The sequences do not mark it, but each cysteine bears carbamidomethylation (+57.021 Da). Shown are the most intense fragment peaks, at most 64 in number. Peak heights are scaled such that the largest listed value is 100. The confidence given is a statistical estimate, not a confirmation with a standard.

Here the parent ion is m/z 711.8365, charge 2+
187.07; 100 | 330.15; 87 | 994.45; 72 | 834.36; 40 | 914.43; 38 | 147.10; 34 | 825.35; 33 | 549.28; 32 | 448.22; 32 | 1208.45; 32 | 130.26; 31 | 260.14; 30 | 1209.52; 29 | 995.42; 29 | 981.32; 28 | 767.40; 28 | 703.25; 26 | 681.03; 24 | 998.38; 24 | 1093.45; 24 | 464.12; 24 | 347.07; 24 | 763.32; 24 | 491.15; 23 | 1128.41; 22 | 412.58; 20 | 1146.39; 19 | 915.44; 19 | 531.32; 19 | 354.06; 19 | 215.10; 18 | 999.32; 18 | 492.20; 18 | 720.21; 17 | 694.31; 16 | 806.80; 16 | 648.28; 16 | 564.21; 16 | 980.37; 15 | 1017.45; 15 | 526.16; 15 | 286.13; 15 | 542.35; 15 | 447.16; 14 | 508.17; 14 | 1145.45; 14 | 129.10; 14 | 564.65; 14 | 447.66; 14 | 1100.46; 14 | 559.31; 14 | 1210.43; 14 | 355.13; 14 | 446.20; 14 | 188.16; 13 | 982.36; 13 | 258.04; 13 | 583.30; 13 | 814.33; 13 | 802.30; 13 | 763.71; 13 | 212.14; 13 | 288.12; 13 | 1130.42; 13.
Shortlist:
1) QENHFGESSFIK, 0.98
Chemical formula: C63H91N17O21 | Error: +0.6 ppm | Intensity explained: 23% | Backbone bonds with an ion: 5 of 11 | Protein match: Acetolactate synthase, large subunit (Tery_1928, Q113Z1) | Location: 469-480 | Order taken from the database: Q1-E2, N3-H4, G6-F10
Fragment ions: y1-H2O 129.10, y1 147.10, b2 258.04, y2 260.14, b3-H2O 354.06, b4-H2O 491.15, y5-NH3 564.21, y10^2 583.30, y7 767.40, b7-NH3 825.35, y8 914.43, y8 M+1 915.44, b9-H2O 998.38, b10-H2O 1145.45, b10-NH3 1146.39

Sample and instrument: The analysed material came from Trichodesmium erythraeum IMS101. The sample: strain: IMS101. Peptides were generated by digestion with trypsin. Instrument: Orbitrap Fusion. The fragment scans are low resolution (about ±0.5 m/z).